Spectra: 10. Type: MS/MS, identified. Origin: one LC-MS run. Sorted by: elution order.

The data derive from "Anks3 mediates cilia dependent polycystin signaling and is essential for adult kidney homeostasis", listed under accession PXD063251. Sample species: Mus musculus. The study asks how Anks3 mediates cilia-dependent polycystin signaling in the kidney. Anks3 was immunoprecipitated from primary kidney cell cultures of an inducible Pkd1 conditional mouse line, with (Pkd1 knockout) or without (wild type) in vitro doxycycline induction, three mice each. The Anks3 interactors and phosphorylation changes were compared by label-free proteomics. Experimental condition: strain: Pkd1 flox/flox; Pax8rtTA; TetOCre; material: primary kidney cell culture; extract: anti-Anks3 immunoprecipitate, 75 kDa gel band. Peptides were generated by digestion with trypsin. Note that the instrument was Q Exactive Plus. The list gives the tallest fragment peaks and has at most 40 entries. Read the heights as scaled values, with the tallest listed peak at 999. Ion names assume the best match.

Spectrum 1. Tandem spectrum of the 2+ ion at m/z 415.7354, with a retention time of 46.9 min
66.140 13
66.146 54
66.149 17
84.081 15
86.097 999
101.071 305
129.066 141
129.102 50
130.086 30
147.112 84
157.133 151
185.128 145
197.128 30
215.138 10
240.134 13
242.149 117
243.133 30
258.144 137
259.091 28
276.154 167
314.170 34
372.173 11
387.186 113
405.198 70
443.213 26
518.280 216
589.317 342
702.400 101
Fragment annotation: 147.11 = y1 +K | 276.15 = y2 +E | 405.20 = y3 +E | 518.28 = y4 +L | 589.32 = y5 +A | 702.40 = y6 +L | 129.07 = b2 +GA | 242.15 = b3 +L | 129.10 = y1-H2O | 130.09 = y1-NH3 | 258.14 = y2-H2O | 387.19 = y3-H2O | 101.07 = a2 | 157.13 = internal AL-CO | 185.13 = internal AL | 215.14 = internal LE-CO | 243.13 = internal LE | 259.09 = internal EE | 314.17 = internal ALE | 372.17 = internal LEE | 443.21 = internal ALEE | 84.08 = imm(K-NH3) | 86.10 = imm(L/I)
Candidates, best first:
  GALALEEK - 95%
Explained intensity: 96%; From protein: Myosin-9 (Myh9, Q8VDD5)

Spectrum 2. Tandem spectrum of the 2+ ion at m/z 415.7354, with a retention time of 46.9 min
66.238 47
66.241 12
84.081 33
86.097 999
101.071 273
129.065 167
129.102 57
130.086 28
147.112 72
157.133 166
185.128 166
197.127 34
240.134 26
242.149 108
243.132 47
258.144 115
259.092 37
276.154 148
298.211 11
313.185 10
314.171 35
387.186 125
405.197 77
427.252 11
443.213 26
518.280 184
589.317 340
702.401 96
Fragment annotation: 147.11 = y1 +K | 276.15 = y2 +E | 405.20 = y3 +E | 518.28 = y4 +L | 589.32 = y5 +A | 702.40 = y6 +L | 129.07 = b2 +GA | 242.15 = b3 +L | 313.19 = b4 +A | 129.10 = y1-H2O | 130.09 = y1-NH3 | 258.14 = y2-H2O | 387.19 = y3-H2O | 101.07 = a2 | 157.13 = internal AL-CO | 185.13 = internal AL | 243.13 = internal LE | 259.09 = internal EE | 298.21 = internal LAL | 314.17 = internal ALE | 427.25 = internal LALE | 443.21 = internal ALEE | 84.08 = imm(K-NH3) | 86.10 = imm(L/I)
Candidates, best first:
  GALALEEK - 95%
Explained intensity: 97%; From protein: Myosin-9 (Myh9, Q8VDD5)

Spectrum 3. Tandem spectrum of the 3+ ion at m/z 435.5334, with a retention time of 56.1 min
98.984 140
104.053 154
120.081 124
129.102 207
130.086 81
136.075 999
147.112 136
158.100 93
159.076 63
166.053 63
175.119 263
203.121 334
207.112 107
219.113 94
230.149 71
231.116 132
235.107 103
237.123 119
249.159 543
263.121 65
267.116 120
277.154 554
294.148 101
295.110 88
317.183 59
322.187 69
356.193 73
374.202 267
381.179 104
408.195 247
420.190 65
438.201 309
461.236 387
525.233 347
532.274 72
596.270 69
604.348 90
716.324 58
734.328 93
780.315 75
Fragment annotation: 147.11 = y1 +K | 294.15 = y2 +M[Oxidation] | 381.18 = y3 +S | 438.20 = y4 +G | 525.23 = y5 +S | 263.12 = y5²⁺ | 596.27 = y6 +A | 277.15 = b2 +LY | 408.20 = b3 +M | 129.10 = y1-H2O | 130.09 = y1-NH3 | 230.15 = y2-CH4SO | 317.18 = y3-CH4SO | 374.20 = y4-CH4SO | 420.19 = y4-H2O | 461.24 = y5-CH4SO | 532.27 = y6-CH4SO | 734.33 = y8-CH4SO | 780.32 = y8-H2O | 249.16 = a2 | 159.08 = internal AS | 203.12 = internal MV-CO | 231.12 = internal MV | 267.12 = internal YM-CO | 295.11 = internal YM | 104.05 = imm(M) | 136.08 = imm(Y)
Candidates, best first:
  LYMVSDASGSM[Oxidation]K - 99%
Explained intensity: 80%; From protein: Scinderin (Scin, Q60604)

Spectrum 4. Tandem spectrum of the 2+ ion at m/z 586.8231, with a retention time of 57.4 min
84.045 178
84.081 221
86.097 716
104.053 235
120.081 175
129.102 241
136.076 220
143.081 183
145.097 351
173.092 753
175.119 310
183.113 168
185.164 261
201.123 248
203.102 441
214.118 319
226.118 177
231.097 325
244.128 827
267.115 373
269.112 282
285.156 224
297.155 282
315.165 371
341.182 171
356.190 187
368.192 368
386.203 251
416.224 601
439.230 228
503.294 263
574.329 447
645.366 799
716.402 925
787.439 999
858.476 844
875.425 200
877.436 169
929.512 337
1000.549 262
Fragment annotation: 175.12 = y1 +R | 503.29 = y5 | 574.33 = y6 +A | 645.37 = y7 +A | 716.40 = y8 +A | 787.44 = y9 +A | 858.48 = y10 +A | 929.51 = y11 +A | 1000.55 = y12 +A | 173.09 = b2 +TA | 244.13 = b3 +A | 315.17 = b4 +A | 386.20 = b5 +A | 226.12 = b3-H2O | 297.16 = b4-H2O | 368.19 = b5-H2O | 439.23 = b6-H2O | 145.10 = a2 | 143.08 = internal AA | 214.12 = internal AAA | 285.16 = internal AAAA
Candidates, best first:
  TAAAAAAAAAAVSR - 99%
Explained intensity: 64%

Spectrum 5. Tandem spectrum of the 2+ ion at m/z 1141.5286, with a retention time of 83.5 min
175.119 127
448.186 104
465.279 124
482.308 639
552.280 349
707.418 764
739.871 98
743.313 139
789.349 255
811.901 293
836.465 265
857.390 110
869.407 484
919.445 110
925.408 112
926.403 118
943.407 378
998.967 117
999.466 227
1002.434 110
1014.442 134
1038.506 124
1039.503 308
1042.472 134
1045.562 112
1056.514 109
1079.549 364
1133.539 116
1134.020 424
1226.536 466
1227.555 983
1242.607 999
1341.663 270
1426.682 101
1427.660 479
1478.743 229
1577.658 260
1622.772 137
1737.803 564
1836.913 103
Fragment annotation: 175.12 = y1 +R | 789.35 = y6 | 1226.54 = y10 | 1426.68 = y12 +SI | 743.31 = b7 | 1056.51 = b10 +ISI | 925.41 = b9-H2O | 926.40 = b9-NH3 | 1038.51 = b10-H2O | 1039.50 = b10-NH3
Candidates, best first:
  FEGSQGHISIPQPDC[Carbamidomethyl]PEEVR - 90%
Explained intensity: 16%; From protein: RNA polymerase II elongation factor ELL (Ell, O08856)

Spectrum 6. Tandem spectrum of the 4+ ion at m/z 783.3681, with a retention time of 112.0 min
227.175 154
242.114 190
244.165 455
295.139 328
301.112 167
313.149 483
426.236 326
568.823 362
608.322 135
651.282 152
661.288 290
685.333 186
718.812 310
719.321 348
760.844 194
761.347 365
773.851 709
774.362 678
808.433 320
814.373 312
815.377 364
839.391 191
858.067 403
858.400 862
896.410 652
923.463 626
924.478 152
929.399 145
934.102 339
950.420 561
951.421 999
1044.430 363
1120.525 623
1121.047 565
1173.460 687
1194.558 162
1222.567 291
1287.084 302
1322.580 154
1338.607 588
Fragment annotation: 685.33 = y5 | 814.37 = y6 +E | 929.40 = y7 +D | 1044.43 = y8 +D | 1173.46 = y9 +E | 651.28 = y10²⁺ +K | 1120.53 = y19²⁺ | 1222.57 = y21²⁺ +GF | 815.38 = y21³⁺ | 858.07 = y23³⁺ +GA | 896.41 = y24³⁺ +D | 934.10 = y25³⁺ +I | 313.15 = b4-H2O | 426.24 = b5-H2O | 301.11 = internal DGAG | 858.40 = y23³⁺ isotope
Candidates, best first:
  GATTIDGAGFGIDRPAELSKEDDEYEAFR - 90%
Explained intensity: 41%; From protein: SURP and G-patch domain-containing protein 1 (Sugp1, Q8CH02)

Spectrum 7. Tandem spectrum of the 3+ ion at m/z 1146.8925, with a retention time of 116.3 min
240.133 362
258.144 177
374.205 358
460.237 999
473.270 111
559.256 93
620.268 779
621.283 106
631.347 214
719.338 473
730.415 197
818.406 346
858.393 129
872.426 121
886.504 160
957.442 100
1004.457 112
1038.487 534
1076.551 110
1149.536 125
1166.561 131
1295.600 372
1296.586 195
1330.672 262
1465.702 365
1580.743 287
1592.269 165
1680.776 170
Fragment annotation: 460.24 = y4 | 620.27 = y5 +C[Carbamidomethyl] | 719.34 = y6 +V | 818.41 = y7 +V | 1038.49 = y9 +GY | 1166.56 = y10 +Q | 1295.60 = y11 +E | 1465.70 = y13 +GL | 1580.74 = y14 +D | 258.14 = b2 +KE | 631.35 = b5 +PLY | 730.42 = b6 +V | 886.50 = b8 +GV | 1149.54 = y10-NH3 | 240.13 = b2-H2O | 374.21 = internal PLY
Candidates, best first:
  KEPLYVGVDDDKEVATVDGLEQGYVVC[Carbamidomethyl]PSEK - 90%
Explained intensity: 78%; From protein: ATP-dependent RNA helicase DDX18 (Ddx18, Q8K363)

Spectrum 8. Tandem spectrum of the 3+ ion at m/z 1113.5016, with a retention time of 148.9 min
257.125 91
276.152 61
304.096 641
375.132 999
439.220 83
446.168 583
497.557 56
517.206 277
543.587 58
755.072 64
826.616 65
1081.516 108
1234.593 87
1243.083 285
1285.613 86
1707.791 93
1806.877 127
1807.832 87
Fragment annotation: 276.15 = y2 +EK | 439.22 = y3 +Y | 1285.61 = y11 | 1707.79 = y15 | 1806.88 = y16 +V | 1243.08 = y22²⁺ | 304.10 = b2 +[Acetyl]-M[Oxidation]N | 375.13 = b3 +A | 446.17 = b4 +A | 517.21 = b5 +A | 257.13 = internal NAA
Candidates, best first:
  [Acetyl]-M[Oxidation]NAAASSYPM[Oxidation]ASLYVGDLHSDVTEAMLYEK - 90%
Explained intensity: 86%; From protein: Polyadenylate-binding protein (Pabpc4, Q6PHQ9)

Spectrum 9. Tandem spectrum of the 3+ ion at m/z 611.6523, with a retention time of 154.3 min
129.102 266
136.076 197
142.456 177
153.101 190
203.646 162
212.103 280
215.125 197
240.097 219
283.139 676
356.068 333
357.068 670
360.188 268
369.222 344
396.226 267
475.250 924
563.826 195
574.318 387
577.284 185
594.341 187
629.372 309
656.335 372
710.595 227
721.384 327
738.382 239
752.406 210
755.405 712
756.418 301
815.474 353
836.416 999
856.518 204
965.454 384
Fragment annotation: 475.25 = y4 | 574.32 = y5 +V | 721.38 = y6 +F | 836.42 = y7 +D | 965.45 = y8 +E | 396.23 = b4 | 656.34 = b6 +PY | 755.41 = b7 +V | 129.10 = y1-H2O | 738.38 = b7-NH3 | 212.10 = internal PN | 283.14 = internal PNA | 360.19 = internal PYV | 136.08 = imm(Y)
Candidates, best first:
  IPNAPYVLEDFVDNVK - 99%
Explained intensity: 59%

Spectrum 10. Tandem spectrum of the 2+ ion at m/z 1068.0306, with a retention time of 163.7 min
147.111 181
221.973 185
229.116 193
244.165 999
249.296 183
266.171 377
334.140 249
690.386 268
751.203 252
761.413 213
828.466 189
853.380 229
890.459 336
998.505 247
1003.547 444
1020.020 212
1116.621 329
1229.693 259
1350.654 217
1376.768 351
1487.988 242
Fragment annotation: 147.11 = y1 +K | 244.17 = y2 +P | 690.39 = y6 | 761.41 = y7 +A | 890.46 = y8 +E | 1003.55 = y9 +I | 1116.62 = y10 +L | 1229.69 = y11 +L | 1376.77 = y12 +F | 229.12 = b2 +VE | 334.14 = internal GEF
Candidates, best first:
  VEDNDGEFLLIEAADFLPK - 99%
Explained intensity: 62%; From protein: Protein ecdysoneless homolog (Ecd, Q9CS74)